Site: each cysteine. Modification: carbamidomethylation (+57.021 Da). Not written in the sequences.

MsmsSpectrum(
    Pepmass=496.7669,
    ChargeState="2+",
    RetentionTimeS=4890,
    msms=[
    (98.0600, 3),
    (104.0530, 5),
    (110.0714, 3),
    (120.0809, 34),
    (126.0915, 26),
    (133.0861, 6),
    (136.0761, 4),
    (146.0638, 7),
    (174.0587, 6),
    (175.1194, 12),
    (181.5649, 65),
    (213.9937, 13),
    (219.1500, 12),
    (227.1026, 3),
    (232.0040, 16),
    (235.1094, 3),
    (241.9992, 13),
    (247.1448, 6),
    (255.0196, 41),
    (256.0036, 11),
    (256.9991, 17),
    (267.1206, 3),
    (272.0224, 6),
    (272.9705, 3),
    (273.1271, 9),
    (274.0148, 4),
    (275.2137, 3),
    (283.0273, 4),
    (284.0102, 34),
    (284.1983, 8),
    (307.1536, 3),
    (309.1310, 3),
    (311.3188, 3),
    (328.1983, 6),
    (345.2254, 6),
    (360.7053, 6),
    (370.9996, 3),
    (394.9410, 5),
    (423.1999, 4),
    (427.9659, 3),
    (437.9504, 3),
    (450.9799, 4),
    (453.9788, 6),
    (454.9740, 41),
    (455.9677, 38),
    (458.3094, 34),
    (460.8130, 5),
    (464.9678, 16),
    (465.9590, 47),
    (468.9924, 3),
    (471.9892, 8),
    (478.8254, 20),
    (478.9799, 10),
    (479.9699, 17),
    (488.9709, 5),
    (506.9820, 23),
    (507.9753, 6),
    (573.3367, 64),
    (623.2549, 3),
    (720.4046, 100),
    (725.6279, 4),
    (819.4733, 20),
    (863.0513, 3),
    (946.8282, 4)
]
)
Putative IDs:
- [Acetyl]-MVFDLK[Acetyl]R	99%
PTMs: acetylation on the N-terminus and acetylation on K6 | Molecular formula: C45H73N11O12S | Calculated mass: 991.5161 Da | Cleavages seen: 6 of 6 | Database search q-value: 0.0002 | Precursor neutral mass: 991.519 Da | Order taken from the database: none
Fragment ions: 104.0530 Imm-M | 120.0809 Imm-F | 126.0915 Imm-K(ac)-NH3 | 146.0638 a1 | 174.0587 b1 | 175.1194 y1 | 273.1271 b2 | 328.1983 y2-NH3 | 345.2254 y2 | 360.7053 y5 2+ | 458.3094 y3 | 573.3367 y4 | 720.4046 y5 | 819.4733 y6

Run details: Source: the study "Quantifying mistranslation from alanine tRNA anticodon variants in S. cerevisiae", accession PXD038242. Material from Saccharomyces cerevisiae was analysed. Recorded for this sample: material: cells; medium: medium lacking leucine and uracil. The digestion used trypsin. For these measurements the instrument was Orbitrap Eclipse and fragmentation was done by HCD.